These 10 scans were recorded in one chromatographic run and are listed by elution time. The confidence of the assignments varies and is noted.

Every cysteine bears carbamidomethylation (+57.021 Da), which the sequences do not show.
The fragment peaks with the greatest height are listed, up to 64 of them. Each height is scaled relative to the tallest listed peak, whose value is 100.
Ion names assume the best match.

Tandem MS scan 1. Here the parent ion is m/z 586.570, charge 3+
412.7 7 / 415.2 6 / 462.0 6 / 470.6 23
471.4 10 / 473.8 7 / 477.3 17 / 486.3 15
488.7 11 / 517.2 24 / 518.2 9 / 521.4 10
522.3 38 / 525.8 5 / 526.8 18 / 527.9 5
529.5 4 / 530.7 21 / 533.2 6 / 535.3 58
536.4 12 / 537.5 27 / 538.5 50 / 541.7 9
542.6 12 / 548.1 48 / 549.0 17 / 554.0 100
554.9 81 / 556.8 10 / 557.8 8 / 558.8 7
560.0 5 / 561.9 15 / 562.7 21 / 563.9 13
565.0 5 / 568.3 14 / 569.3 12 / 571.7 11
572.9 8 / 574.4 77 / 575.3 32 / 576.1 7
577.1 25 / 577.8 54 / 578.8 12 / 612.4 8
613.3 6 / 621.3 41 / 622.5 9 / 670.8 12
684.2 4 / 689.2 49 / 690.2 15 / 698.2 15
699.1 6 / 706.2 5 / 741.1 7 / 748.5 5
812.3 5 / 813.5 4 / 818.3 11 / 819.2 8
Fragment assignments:
m/z 517.2: y5
m/z 689.2: y7 +GD
m/z 818.3: y8 +E
m/z 473.8: y9++ +Q
m/z 530.7: y10++ +N
m/z 812.3: b7
m/z 470.6: b8++ +Q
m/z 535.3: b9++ +E
m/z 621.3: b11++ +GD
m/z 486.3: b9-H3PO4++
m/z 698.2: b6 or b13++
m/z 554.0: precursor-H3PO4+++
m/z 518.2: y5 isotope
m/z 690.2: y7 isotope
Candidates, best first:
#1 RSS(+79.97)SAENQEGDPGTDK	long shot
#2 RS(+79.97)SSAENQEGDPGTDK	long shot
#3 RSSS(+79.97)AENQEGDPGTDK	long shot
Source protein: Histone-lysine N-methyltransferase NSD2 (Nsd2, Q8BVE8)
Neutral mass: 1756.688 Da

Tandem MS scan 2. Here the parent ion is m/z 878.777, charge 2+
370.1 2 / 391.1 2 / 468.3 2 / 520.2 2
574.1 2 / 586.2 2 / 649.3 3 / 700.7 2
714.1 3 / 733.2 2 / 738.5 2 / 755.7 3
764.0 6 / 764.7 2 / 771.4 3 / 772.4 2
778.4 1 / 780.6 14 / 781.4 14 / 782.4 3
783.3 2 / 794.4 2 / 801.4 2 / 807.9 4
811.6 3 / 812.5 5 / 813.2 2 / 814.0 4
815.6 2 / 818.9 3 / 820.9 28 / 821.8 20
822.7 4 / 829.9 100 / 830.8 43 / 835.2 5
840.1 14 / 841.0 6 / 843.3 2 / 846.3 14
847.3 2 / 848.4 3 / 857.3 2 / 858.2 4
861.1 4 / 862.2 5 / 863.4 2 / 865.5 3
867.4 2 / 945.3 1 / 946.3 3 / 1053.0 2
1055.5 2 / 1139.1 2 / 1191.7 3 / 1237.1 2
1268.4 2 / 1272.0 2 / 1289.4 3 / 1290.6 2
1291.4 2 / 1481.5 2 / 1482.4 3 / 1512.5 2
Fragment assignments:
m/z 520.2: y4
m/z 649.3: y5 +E
m/z 778.4: y6 +E
m/z 1289.4: y10
m/z 468.3: b5
m/z 801.4: y14-H3PO4++
m/z 370.1: b5-H3PO4
m/z 586.2: b7-H3PO4
m/z 714.1: b8-H3PO4
m/z 1268.4: b12-H3PO4
m/z 1512.5: b14-H3PO4
m/z 829.9: precursor-H3PO4++
m/z 1290.6: y10 isotope
Candidates, best first:
#1 GGGS(+79.97)ESEQS(+79.97)EEEDEK	likely
#2 GGGSES(+79.97)EQS(+79.97)EEEDEK	long shot
Source protein: AP-3 complex subunit beta-2 (Ap3b2, Q9JME5)
Neutral mass: 1755.539 Da

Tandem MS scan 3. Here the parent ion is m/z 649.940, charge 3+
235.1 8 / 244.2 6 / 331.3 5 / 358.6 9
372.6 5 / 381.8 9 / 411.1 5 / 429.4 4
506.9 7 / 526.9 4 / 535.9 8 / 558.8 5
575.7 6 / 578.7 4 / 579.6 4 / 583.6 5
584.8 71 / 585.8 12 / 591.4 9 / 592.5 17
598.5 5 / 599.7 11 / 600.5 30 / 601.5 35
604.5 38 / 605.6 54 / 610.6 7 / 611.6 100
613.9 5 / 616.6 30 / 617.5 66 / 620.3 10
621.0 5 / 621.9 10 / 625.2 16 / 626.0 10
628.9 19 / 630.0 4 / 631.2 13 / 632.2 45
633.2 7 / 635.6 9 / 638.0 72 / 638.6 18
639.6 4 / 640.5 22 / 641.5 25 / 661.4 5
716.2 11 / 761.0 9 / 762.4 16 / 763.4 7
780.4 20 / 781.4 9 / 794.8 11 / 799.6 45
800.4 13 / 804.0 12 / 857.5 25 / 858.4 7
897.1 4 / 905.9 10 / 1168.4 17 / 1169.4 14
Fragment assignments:
m/z 244.2: y2 +PK
m/z 411.1: y3 +S(+79.97)
m/z 716.2: y6 +PHA
m/z 358.6: y6++
m/z 1168.4: y10
m/z 584.8: y10++
m/z 635.6: y11++ +T
m/z 857.5: y16++
m/z 905.9: y17++ +P
m/z 604.5: y17+++
m/z 235.1: b2 +HP
m/z 780.4: b8
m/z 601.5: b17+++
m/z 575.7: y10-H2O++
m/z 661.4: b7-H2O
m/z 762.4: b8-H2O
m/z 804.0: b16-H3PO4++
m/z 535.9: y10-H3PO4++ or y9++
m/z 616.6: b13-H3PO4++ or b12++
m/z 617.5: precursor-H3PO4+++
m/z 781.4: b8 isotope
m/z 1169.4: y10 isotope
Candidates, best first:
#1 HPASAQSTPSST(+79.97)PHAS(+79.97)PK	toss-up
#2 HPASAQSTPS(+79.97)STPHAS(+79.97)PK	long shot
#3 HPASAQSTPSS(+79.97)TPHAS(+79.97)PK	long shot
Neutral mass: 1946.798 Da

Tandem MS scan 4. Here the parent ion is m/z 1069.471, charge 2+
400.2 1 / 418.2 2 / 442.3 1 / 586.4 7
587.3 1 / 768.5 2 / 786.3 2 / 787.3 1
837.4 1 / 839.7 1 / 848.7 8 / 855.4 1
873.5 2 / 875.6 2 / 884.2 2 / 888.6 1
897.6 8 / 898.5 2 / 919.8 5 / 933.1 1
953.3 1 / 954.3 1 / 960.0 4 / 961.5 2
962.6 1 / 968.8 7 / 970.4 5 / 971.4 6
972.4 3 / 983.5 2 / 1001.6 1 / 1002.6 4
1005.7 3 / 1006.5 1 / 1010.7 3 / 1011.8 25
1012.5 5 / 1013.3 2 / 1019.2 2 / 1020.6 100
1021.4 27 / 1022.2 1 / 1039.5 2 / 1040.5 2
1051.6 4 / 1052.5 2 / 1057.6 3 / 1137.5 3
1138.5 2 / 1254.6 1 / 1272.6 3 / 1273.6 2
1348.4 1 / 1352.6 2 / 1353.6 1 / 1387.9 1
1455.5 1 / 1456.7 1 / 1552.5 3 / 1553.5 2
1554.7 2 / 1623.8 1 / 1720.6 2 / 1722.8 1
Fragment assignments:
m/z 418.2: y4
m/z 586.4: y6 +PA
m/z 1057.6: y11
m/z 1272.6: y13 +SK
m/z 897.6: y18++
m/z 968.8: y20++ +AA
m/z 1352.6: b14
m/z 1552.5: b16 +AE
m/z 1039.5: y11-H2O
m/z 1456.7: y15-H3PO4
m/z 919.8: y20-H3PO4++
m/z 855.4: b10-H3PO4
m/z 983.5: b11-H3PO4
m/z 848.7: y18-H3PO4++ or y17++
m/z 1020.6: precursor-H3PO4++
m/z 587.3: y6 isotope
m/z 1273.6: y13 isotope
m/z 1353.6: b14 isotope
m/z 1553.5: b16 isotope
Candidates, best first:
#1 SDAAPAAS(+79.97)DSKPSSAEPAPSSK	toss-up
#2 SDAAPAASDSKPSS(+79.97)AEPAPSSK	long shot
#3 SDAAPAASDSKPS(+79.97)SAEPAPSSK	long shot
#4 SDAAPAASDS(+79.97)KPSSAEPAPSSK	long shot
Source protein: Brain acid soluble protein 1 (Basp1, Q91XV3)
Neutral mass: 2136.927 Da

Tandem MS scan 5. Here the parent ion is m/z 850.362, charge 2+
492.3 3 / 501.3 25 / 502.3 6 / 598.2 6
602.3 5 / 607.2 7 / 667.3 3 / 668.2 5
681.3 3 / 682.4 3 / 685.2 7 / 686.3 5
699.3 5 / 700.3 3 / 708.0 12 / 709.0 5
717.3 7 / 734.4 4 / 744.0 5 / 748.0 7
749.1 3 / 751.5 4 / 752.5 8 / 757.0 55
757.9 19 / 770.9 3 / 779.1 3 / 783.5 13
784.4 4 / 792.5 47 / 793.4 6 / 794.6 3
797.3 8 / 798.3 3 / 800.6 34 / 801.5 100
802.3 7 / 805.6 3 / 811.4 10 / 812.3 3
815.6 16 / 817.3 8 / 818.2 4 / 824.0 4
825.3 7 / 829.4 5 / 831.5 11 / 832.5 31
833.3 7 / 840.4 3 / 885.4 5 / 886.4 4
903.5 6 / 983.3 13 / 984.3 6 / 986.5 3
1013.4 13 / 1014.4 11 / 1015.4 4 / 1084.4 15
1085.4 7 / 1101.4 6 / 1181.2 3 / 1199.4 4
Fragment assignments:
m/z 501.3: y4
m/z 797.3: y6 +S(+79.97)E
m/z 983.3: y8 +GE
m/z 1084.4: y9 +T
m/z 717.3: b7
m/z 903.5: b9 +GE
m/z 1199.4: b11 +S(+79.97)E
m/z 986.5: y9-H3PO4
m/z 598.2: b6-H2O
m/z 1101.4: b11-H3PO4
m/z 801.5: precursor-H3PO4++
m/z 502.3: y4 isotope
m/z 798.3: y6 isotope
m/z 984.3: y8 isotope
m/z 1085.4: y9 isotope
Candidates, best first:
#1 VDNSSLTGES(+79.97)EPQTR	likely
#2 VDNSSLT(+79.97)GESEPQTR	long shot
Neutral mass: 1698.709 Da

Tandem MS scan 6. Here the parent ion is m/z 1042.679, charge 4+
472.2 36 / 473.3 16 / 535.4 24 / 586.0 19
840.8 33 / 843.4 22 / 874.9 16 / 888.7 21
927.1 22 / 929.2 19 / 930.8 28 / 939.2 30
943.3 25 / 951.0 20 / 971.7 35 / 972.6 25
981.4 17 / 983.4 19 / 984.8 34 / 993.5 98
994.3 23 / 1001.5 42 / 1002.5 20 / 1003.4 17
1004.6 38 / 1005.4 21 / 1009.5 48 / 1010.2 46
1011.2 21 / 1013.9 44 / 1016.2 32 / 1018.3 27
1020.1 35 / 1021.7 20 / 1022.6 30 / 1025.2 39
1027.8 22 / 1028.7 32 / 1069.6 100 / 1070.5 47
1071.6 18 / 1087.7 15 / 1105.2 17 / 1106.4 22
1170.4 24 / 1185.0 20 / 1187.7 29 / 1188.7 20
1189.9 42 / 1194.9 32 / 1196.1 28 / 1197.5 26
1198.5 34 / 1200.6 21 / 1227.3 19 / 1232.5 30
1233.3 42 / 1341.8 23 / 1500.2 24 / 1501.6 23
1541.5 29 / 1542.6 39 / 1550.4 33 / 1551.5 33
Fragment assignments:
m/z 472.2: y4
m/z 843.4: y7 +ELE
m/z 1069.6: y9 +PE
m/z 535.4: y9++
m/z 1170.4: y10 +T
m/z 586.0: y10++
m/z 888.7: b16++
m/z 1105.2: b20++
m/z 1550.4: b28++
m/z 1187.7: y21-H2O++
m/z 1018.3: precursor-H3PO4++++
m/z 1070.5: y9 isotope
Candidates, best first:
#1 ETEVS(+79.97)KGSAES(+79.97)PDEGITTTEGEGECEQTPEELEPVEK	long shot
#2 ETEVSKGSAES(+79.97)PDEGITTTEGEGECEQT(+79.97)PEELEPVEK	long shot
#3 ETEVSKGS(+79.97)AES(+79.97)PDEGITTTEGEGECEQTPEELEPVEK	long shot
#4 ET(+79.97)EVSKGSAES(+79.97)PDEGITTTEGEGECEQTPEELEPVEK	long shot
Neutral mass: 4166.687 Da

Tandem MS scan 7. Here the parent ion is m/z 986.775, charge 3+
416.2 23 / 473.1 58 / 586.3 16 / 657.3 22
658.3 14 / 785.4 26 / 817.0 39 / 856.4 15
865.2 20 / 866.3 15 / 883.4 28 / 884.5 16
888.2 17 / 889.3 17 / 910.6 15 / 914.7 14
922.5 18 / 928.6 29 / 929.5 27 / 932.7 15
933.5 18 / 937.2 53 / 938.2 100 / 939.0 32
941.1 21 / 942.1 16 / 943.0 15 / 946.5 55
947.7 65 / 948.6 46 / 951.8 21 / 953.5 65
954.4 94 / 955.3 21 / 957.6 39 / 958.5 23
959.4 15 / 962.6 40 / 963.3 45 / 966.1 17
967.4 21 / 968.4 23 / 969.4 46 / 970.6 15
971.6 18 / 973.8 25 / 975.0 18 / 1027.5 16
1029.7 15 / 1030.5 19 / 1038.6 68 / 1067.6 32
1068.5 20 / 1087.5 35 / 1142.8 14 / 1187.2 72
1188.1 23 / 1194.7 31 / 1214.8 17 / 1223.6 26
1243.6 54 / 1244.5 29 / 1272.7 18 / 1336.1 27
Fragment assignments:
m/z 416.2: y4
m/z 473.1: y5 +G
m/z 586.3: y6 +L
m/z 657.3: y7 +A
m/z 785.4: y8 +Q
m/z 856.4: y9 +A
m/z 1027.5: y11 +GN
m/z 946.5: y17++
m/z 1336.1: y25++
m/z 883.4: b9
m/z 1067.6: b11 +LA
m/z 1087.5: b20++
m/z 1187.2: b22++ +QA
m/z 1243.6: b23++ +L
m/z 957.6: b17-H2O++
m/z 1194.7: b23-H3PO4++
m/z 1038.6: y19++ or b20-H3PO4++
m/z 954.4: precursor-H3PO4+++
m/z 884.5: b9 isotope
m/z 1068.5: b11 isotope
Candidates, best first:
#1 SAEPLANTVLAS(+79.97)ET(+79.97)EEEGNAQALGPTAK	long shot
#2 S(+79.97)AEPLANTVLAS(+79.97)ETEEEGNAQALGPTAK	long shot
#3 S(+79.97)AEPLANTVLASET(+79.97)EEEGNAQALGPTAK	long shot
#4 SAEPLANT(+79.97)VLAS(+79.97)ETEEEGNAQALGPTAK	long shot
Neutral mass: 2957.303 Da

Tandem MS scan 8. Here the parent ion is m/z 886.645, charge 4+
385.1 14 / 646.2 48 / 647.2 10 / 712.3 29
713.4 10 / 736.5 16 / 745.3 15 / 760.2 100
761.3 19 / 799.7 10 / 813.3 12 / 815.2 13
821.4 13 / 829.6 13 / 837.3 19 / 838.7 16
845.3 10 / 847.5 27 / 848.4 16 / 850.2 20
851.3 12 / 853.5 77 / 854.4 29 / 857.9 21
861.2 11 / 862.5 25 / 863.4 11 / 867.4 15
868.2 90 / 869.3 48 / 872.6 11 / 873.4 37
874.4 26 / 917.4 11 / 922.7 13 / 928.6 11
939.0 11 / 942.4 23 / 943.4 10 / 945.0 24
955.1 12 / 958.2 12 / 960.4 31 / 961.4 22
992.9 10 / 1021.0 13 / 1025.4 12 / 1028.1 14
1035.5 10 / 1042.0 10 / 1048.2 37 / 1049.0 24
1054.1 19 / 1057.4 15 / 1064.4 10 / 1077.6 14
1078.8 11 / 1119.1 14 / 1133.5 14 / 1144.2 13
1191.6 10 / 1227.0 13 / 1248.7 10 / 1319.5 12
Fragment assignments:
m/z 646.2: y6
m/z 760.2: y7 +N
m/z 873.4: y8 +L
m/z 960.4: y9 +S
m/z 958.2: y18++
m/z 1048.2: y19++ +T(+79.97)
m/z 385.1: b4
m/z 712.3: b7 +PET
m/z 813.3: b8 +T
m/z 942.4: b9 +E
m/z 1319.5: b12 +T(+79.97)PV
m/z 928.6: b16++
m/z 1025.4: b10-H3PO4
m/z 1119.1: b20-H2O++
m/z 1227.0: b22-H2O++
m/z 862.5: precursor-H3PO4++++
m/z 647.2: y6 isotope
m/z 713.4: b7 isotope
m/z 761.3: y7 isotope
m/z 874.4: y8 isotope
m/z 961.4: y9 isotope
Candidates, best first:
#1 AELAPETTET(+79.97)PVET(+79.97)PETVQATDLSLNPEEGSK	likely
Neutral mass: 3542.551 Da

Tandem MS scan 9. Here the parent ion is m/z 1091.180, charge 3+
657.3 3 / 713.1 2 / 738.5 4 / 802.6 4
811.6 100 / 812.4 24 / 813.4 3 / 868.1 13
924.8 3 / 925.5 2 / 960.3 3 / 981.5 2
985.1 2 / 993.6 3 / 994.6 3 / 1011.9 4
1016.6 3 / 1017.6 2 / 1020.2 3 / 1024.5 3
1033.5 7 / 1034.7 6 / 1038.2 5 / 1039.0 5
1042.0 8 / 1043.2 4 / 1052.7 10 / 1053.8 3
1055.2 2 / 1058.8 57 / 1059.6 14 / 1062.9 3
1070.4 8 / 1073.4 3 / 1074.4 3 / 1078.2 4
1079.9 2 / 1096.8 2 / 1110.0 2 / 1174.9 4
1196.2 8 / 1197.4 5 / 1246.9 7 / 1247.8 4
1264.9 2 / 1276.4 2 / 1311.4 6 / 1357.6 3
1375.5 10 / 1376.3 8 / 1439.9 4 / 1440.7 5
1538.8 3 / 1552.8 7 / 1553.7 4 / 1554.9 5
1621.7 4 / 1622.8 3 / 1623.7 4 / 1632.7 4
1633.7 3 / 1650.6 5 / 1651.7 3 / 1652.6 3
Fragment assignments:
m/z 1621.7: y15
m/z 811.6: y15++
m/z 868.1: y16++ +L
m/z 1196.2: y22++
m/z 1311.4: y24++ +ET
m/z 1375.5: y26++ +GA
m/z 1650.6: b15
m/z 1059.6: b10-H2O or b21-H3PO4++
m/z 1058.8: precursor-H3PO4+++
m/z 1622.8: y15 isotope
m/z 1651.7: b15 isotope
Candidates, best first:
#1 S(+79.97)PEEGAETPVYLALLPPDAEGPHGQFVQDK	very likely
Modified residues: phosphorylation on S1
Neutral mass: 3270.518 Da
Order not fixed by the main ion series: S1-E4, G5-A6, E7-T8, P9-L14, P16-K30

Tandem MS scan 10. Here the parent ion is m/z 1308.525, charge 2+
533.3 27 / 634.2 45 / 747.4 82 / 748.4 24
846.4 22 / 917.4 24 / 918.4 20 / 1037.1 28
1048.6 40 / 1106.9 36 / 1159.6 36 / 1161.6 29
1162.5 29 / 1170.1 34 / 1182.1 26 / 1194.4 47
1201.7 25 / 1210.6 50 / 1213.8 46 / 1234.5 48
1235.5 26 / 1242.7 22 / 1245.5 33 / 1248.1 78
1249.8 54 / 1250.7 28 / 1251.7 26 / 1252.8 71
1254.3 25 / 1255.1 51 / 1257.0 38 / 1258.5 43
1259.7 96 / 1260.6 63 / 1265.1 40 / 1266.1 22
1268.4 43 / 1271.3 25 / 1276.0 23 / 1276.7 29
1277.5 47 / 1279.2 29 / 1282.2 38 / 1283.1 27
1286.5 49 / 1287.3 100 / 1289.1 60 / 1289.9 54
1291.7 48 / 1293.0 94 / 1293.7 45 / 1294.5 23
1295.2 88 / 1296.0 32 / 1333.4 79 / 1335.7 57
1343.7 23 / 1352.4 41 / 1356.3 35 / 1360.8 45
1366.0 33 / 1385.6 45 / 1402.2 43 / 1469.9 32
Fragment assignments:
m/z 533.3: y5
m/z 634.2: y6 +T
m/z 747.4: y7 +L
m/z 846.4: y8 +V
m/z 917.4: y9 +A
m/z 1048.6: y10 +M
m/z 1161.6: y11 +L
m/z 1276.7: y12 +D
m/z 1259.7: precursor-H3PO4++
m/z 748.4: y7 isotope
Candidates, best first:
#1 YVEDTDGS(+79.97)S(+79.97)PEDLMAVLTGAEEK	likely
#2 YVEDT(+79.97)DGSS(+79.97)PEDLMAVLTGAEEK	long shot
#3 YVEDT(+79.97)DGS(+79.97)SPEDLMAVLTGAEEK	long shot
Source protein: Reticulon-3 (Rtn3, Q9ES97)
Neutral mass: 2615.035 Da

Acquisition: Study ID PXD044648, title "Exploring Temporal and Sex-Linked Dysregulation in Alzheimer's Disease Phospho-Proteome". Sample species: Mus musculus. Proteolysis was carried out with trypsin. Precursors were fragmented using CID; instrument: LTQ Orbitrap Elite. The fragment scans are low resolution (about ±0.5 m/z).